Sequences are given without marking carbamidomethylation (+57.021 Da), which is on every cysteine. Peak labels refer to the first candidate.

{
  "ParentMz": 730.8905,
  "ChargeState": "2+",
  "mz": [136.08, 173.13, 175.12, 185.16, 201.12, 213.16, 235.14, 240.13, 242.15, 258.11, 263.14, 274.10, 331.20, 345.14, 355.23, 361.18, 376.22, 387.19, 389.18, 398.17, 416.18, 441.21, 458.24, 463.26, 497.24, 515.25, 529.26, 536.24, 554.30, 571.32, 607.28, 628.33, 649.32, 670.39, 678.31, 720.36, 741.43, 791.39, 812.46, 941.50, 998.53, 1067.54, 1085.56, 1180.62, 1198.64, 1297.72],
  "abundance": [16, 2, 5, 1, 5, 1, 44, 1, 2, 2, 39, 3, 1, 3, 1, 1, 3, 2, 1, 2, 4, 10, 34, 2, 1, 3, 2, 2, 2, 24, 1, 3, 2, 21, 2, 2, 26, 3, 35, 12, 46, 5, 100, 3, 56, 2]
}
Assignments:
1085.56: y11
1198.64: y12
998.53: y10
235.14: a2
263.14: b2
812.46: y8
458.24: y4
741.43: y7
571.32: y5
670.39: y6
136.08: imm(Y)
941.50: y9
441.21: y4-NH3
1067.54: y11-H2O
201.12: int. IS
175.12: y1
376.22: b3
274.10: int. SGE
345.14: int. SGEA
791.39: b8
1180.62: y12-H2O
387.19: int. ISGE
554.30: y5-NH3
463.26: b4
173.13: int. IS-CO
258.11: int. GEA
242.15: int. AAV
649.32: b6
1297.72: y13
720.36: b7
185.16: int. VI-CO
361.18: y3
355.23: int. AAVL
213.16: int. VI
Possible sequences:
1. YVISGEAAVLPGER | 99%
PTMs: none
Formula: C65H105N17O21
Mass error: -0.4 ppm
Explained intensity: 96%
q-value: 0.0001
Protein match: DNA topoisomerase 2 (LOC113498195, A0A7E5W079)
Protein positions: 910-923
Precursor neutral mass: 1459.766 Da
Residues whose order the peaks leave open: G12-E13

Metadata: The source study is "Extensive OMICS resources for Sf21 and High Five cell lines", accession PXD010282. The study covers Spodoptera frugiperda and Trichoplusia ni. Sample details: strain: High Five; material: cells; extract: tryptic peptides, high pH reversed-phase prefractionated; method: MaxQuant Andromeda peak list, HCD FTMS. Cleaved with trypsin. Multiply charged fragments may be listed at their singly charged m/z, since the data were charge-deconvoluted.